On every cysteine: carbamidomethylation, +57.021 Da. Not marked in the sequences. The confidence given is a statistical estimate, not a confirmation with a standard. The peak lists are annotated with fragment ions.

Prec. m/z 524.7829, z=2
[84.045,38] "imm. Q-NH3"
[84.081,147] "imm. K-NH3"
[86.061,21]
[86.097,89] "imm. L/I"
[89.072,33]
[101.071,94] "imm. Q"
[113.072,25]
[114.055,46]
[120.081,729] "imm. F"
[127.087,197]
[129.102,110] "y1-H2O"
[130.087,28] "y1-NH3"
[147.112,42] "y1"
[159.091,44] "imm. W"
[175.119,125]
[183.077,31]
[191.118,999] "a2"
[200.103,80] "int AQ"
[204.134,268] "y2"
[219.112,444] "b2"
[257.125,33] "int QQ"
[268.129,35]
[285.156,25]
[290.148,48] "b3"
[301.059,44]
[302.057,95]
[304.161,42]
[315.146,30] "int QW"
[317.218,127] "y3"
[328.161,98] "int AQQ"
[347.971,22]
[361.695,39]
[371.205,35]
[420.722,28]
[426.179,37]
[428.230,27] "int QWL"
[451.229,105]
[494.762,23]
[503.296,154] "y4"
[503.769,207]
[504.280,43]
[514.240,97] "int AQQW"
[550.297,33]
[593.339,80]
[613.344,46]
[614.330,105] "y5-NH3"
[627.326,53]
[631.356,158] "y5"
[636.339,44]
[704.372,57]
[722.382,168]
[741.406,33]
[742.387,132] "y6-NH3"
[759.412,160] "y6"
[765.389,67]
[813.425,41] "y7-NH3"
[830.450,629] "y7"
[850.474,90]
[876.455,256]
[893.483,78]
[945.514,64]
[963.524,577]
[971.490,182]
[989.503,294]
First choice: AFAQQWLGK
Posterior probability: 0.99
Modifications: none
Molecular formula: C50H73N13O12
Theoretical neutral mass: 1047.5502 Da
Intensity explained: 59%
From protein: Succinate--CoA ligase [ADP-forming] subunit beta (sucC, P53593)
Location: 71-79
Species: Pseudomonas aeruginosa
Neutral mass: 1047.551 Da
Residues the ladder does not order: A1-F2

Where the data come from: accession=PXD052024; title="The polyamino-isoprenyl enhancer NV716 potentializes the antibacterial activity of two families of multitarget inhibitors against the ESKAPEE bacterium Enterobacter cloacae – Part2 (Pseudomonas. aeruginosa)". Material from Pseudomonas aeruginosa BWHPSA046 was analysed. Sample details: strain: PAO1; material: total cell lysate; extract: streptavidin enrichment of desthiobiotin-clicked proteins. The sample was digested using trypsin. The instrument in this experiment was Q Exactive Plus. The software merged each recognised isotope cluster into one peak at charge 1.